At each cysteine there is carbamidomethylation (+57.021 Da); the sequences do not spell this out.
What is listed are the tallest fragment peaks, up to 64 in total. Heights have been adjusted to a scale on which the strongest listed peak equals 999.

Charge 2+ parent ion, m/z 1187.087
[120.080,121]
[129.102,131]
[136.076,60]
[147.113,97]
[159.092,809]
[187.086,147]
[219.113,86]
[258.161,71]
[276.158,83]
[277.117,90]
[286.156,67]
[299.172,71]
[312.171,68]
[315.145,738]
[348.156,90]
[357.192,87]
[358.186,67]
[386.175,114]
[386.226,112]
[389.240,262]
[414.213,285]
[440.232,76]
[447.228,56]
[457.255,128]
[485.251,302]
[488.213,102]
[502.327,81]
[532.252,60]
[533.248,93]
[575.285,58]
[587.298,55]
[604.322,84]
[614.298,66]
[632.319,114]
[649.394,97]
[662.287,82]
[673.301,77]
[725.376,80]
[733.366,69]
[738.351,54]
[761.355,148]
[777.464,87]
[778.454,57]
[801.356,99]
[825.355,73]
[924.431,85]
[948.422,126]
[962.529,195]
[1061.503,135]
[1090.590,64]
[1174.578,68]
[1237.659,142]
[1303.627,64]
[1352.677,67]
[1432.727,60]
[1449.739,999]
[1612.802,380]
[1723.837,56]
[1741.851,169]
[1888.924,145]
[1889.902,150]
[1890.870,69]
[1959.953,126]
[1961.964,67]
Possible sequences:
1. GAWVAFEYPDFQGQQFILEK (confidence 99%)
Modifications: none; Bonds covered: 15 of 19; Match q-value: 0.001; Protein's organism: Bos taurus; Measured neutral mass: 2372.159 Da; Cleavage: one end was not made by the enzyme; Residues the ladder does not order: G1-W3, G13-Q15
Peaks accounted for:
1449.739  y12
159.092  immonium W
315.145  b3
1612.802  y13
485.251  b5
414.213  b4
389.240  y3
962.529  y8
1741.851  y14
761.355  b7
1888.924  y15
1237.659  y10
129.102  y1-H2O
457.255  a5
1959.953  y16
120.080  immonium F
632.319  b6
488.213  int PDFQ
147.113  y1
649.394  y5
277.117  int FE
348.156  int AFE
357.192  int AWV
219.113  int AF
924.431  b8
604.322  a6
276.158  y2
502.327  y4
725.376  y12(2+)
258.161  int WV-CO
733.366  a7
1352.677  y11
286.156  int WV
1090.590  y9
136.076  immonium Y
1432.727  y12-NH3
447.228  int VAFE
1723.837  y14-H2O

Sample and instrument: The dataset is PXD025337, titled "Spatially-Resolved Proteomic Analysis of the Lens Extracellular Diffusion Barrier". Biological source: Bos taurus. Recorded for this sample: material: lens cortex (laser capture microdissected). Enzyme: trypsin. Instrument: Q Exactive Plus; fragmentation: HCD.